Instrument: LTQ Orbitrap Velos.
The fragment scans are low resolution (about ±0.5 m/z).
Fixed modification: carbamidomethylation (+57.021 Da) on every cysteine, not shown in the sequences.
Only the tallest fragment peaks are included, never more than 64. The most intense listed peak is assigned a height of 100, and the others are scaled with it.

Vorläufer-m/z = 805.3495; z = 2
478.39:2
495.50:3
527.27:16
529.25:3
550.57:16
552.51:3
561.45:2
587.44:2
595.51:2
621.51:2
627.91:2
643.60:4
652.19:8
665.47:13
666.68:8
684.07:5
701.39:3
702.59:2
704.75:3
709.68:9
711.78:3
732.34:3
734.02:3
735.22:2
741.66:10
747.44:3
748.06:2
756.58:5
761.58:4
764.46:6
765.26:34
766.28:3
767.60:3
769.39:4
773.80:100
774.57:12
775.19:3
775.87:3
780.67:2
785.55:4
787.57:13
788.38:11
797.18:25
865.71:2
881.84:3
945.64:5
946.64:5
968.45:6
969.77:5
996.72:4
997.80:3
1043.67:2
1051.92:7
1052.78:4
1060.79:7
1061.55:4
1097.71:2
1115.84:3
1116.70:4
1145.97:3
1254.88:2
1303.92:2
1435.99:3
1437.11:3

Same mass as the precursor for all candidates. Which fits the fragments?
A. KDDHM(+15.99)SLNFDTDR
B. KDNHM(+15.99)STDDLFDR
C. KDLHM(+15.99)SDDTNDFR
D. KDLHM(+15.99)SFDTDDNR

Which one? B, KDNHM(+15.99)STDDLFDR.

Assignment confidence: firm
Fragment matches:
550.57,y(4)
665.47,y(5)
780.67,y(6)
1115.84,y(9)
741.66,y(12)^2
495.50,b(4)
945.64,b(8)
1060.79,b(9)
1435.99,b(12)
1097.71,y(9)-H2O
478.39,b(4)-NH3
1043.67,b(9)-NH3
709.68,b(12)-H2O^2
1437.11,b(12) 13C